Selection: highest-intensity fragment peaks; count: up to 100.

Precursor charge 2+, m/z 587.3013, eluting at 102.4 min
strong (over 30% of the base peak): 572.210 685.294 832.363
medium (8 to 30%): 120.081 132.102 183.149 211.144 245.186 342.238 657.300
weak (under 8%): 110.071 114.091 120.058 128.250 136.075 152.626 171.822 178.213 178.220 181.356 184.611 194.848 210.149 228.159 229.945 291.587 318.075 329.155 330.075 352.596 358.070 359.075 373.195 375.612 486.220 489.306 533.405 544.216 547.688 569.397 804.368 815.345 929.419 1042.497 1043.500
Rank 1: DYSRYFPII (very high)
Modifications: none
Calculated monoisotopic mass: 1172.5866 Da
Precursor error: +1.2 ppm
Backbone bonds with an ion: 4 of 8
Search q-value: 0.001
Residues the ladder does not order: D1-Y5
Matched peaks:
132.102  y1
245.186  y2
342.238  y3
489.306  y4
685.294  b5
832.363  b6
929.419  b7
1042.497  b8
114.091  y1-H2O
657.300  a5
804.368  a6
183.149  PI-CO internal
211.144  PI internal
120.081  immonium F
136.075  immonium Y
1043.500  b8 iso1

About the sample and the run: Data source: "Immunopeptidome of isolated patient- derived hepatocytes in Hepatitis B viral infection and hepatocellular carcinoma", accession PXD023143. Species sampled: Homo sapiens. Recorded for this sample: extract: HLA-I bound peptides (immunoprecipitation). Undigested sample; no protease applied. Mass spectrometer: Orbitrap Fusion Lumos. Fragmentation method: HCD.